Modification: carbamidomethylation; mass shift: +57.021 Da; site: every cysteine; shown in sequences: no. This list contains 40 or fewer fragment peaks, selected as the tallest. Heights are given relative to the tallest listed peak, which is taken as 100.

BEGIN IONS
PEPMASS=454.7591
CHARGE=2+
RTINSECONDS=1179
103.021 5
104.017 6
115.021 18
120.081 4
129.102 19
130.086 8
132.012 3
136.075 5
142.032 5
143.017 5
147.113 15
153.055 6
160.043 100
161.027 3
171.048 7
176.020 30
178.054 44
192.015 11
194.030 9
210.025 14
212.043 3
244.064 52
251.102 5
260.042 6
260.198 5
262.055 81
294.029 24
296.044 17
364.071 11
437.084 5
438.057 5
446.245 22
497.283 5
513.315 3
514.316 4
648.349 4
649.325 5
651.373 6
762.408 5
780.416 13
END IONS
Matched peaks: y1 +K 147.113 | y2 +L 260.198 | y5 +DLY 651.373 | y6 +E 780.416 | b5 649.325 | b6 +L 762.408 | y1-H2O 129.102 | y1-NH3 130.086 | parent-NH3^2+ 446.245 | immonium Y 136.075
Leading candidate: KEDLYLK (more likely than not)

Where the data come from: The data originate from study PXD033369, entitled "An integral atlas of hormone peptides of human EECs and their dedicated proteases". This one is from Homo sapiens. Experimental condition: genotype: wild type. Protein digestion was performed with trypsin. The measurements were made on Orbitrap Exploris 480.